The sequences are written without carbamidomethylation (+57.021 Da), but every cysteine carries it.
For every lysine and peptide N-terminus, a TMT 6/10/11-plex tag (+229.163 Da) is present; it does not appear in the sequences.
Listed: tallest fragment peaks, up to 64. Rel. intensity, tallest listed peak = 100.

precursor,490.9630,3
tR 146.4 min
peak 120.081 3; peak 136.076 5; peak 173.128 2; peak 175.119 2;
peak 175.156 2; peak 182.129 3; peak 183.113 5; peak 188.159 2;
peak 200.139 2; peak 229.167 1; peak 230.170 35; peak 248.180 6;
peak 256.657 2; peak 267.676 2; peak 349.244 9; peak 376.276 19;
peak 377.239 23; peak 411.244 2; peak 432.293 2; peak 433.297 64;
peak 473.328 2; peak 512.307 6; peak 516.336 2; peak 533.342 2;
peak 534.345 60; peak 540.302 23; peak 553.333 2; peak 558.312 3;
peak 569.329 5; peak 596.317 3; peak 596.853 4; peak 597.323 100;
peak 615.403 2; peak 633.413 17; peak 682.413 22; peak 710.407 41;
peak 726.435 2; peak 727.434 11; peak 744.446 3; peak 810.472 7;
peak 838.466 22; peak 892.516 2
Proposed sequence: FYGLQVTGK (prob. 99%)
Modifications: only the fixed ones
Formula: C64[13C]8H113N13[15N]2O17
Precursor mass error: +1.6 ppm
Share of listed intensity explained: 89%
Bonds covered: 8 of 8
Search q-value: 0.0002
From protein: Matrix metalloproteinase-14 (MMP14, P50281)
Species: Homo sapiens
Stretches of unproven order: none
Annotated peaks: b3 (597.323) | y2 (433.297) | y3 (534.345) | b4 (710.407) | intact tag (230.170) | b2 (540.302) | b1 (377.239) | b5 (838.466) | a4 (682.413) | y1 (376.276) | y4 (633.413) | a1 (349.244) | a5 (810.472) | a2 (512.307) | a3 (569.329) | imm. Y (136.076) | y5-NH3 (744.446) | imm. F (120.081) | y3++ (267.676) | y4-H2O (615.403) | y3-H2O (516.336)

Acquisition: Sample: Homo sapiens. Conditions of this sample: material: lung tissue; clinical group: never-smoker lung adenocarcinoma without EGFR or ALK alteration; extract: tryptic peptides, high-pH reversed-phase fraction, global proteome; fraction: 3. Proteins were cut into peptides with trypsin. Acquisition details: instrument Q Exactive, fragmentation HCD.